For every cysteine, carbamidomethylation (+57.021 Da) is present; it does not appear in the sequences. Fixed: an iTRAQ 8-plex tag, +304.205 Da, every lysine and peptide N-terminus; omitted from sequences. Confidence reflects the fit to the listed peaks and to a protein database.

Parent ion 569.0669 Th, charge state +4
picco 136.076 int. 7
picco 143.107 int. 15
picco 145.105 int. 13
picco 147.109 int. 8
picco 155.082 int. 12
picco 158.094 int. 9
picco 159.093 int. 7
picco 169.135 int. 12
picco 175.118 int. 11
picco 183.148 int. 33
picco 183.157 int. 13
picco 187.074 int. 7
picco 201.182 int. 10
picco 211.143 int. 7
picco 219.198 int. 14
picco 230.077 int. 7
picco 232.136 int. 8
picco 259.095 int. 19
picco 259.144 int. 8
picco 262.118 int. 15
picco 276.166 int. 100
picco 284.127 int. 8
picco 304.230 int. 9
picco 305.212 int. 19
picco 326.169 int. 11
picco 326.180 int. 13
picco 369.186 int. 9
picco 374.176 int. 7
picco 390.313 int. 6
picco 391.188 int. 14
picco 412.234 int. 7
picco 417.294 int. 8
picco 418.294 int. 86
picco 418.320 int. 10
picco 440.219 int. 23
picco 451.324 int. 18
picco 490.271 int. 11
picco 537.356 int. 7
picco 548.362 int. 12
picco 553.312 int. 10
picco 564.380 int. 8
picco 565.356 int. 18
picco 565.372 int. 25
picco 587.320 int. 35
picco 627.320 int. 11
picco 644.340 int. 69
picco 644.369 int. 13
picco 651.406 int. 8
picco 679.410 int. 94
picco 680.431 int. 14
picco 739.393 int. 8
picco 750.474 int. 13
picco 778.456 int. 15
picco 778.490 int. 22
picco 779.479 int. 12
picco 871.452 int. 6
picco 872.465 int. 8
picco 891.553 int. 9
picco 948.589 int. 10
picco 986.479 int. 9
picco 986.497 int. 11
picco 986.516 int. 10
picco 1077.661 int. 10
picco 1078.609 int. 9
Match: IFNVLGEPIDNLGPVDTR (high, 99%)
Modified residues: only the fixed ones | Chemical formula: C95[13C]7H165N26[15N]O31 | Calculated monoisotopic mass: 2272.2370 Da | Mass error: +0.7 ppm | Backbone bonds with an ion: 14 of 17
Peak identities: 276.166 (y(2)+) | 679.410 (b(3)+) | 418.294 (b(1)+) | 644.340 (y(6)+) | 587.320 (y(5)+) | 565.372 (b(2)+) | 440.219 (int PIDN) | 778.490 (b(4)+) | 305.212 (cleaved tag) | 262.118 (int FN) | 391.188 (y(3)+) | 155.082 (int GP) | 986.497 (y(9)+) | 627.320 (y(6)-NH3+) | 490.271 (y(4)+) | 175.118 (y(1)+) | 948.589 (b(6)+) | 158.094 (y(1)-NH3+) | 891.553 (b(5)+) | 259.144 (y(2)-NH3+) | 651.406 (a(3)+) | 284.127 (int GEP) | 739.393 (y(14)-H2O++) | 230.077 (int DN) | 187.074 (int GE) | 211.143 (int PI) | 871.452 (y(8)+)

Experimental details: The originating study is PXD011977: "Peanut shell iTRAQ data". This one is from Arachis hypogaea. The sample: run type: fraction series; material: shell; extract: high-pH reversed-phase peptide fraction; itraq channels: mixed treatment conditions. Protein cleavage by trypsin. The spectra were recorded on TripleTOF 5600.